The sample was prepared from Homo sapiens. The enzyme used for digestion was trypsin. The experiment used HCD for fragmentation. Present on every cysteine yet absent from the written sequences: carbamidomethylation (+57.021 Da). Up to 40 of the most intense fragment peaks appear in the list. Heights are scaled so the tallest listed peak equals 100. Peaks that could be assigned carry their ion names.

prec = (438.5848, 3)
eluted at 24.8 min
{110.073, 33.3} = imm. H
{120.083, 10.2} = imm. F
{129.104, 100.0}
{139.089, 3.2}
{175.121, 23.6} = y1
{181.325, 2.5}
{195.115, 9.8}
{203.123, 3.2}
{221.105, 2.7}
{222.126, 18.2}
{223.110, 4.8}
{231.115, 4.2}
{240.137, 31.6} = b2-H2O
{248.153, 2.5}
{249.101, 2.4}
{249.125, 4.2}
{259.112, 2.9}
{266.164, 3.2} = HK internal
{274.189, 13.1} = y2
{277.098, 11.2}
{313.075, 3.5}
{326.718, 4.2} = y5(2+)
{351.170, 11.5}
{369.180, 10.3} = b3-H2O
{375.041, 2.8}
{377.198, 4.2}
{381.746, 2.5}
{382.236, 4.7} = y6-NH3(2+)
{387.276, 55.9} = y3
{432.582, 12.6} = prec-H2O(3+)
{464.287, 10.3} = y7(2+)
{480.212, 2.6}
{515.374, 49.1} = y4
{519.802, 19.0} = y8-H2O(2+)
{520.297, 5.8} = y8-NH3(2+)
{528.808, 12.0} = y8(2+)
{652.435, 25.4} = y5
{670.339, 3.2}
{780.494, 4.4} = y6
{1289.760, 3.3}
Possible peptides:
#1 EKEFQHKLVR - confident
Mods: none
Molecular formula: C59H96N18O16
Theoretical neutral mass: 1312.7252 Da
Precursor mass error: +5.6 ppm
Bond coverage: 8 of 9
Protein match: Leucine-rich repeat-containing protein 39 (LRRC39, Q96DD0)
Residues: 32-41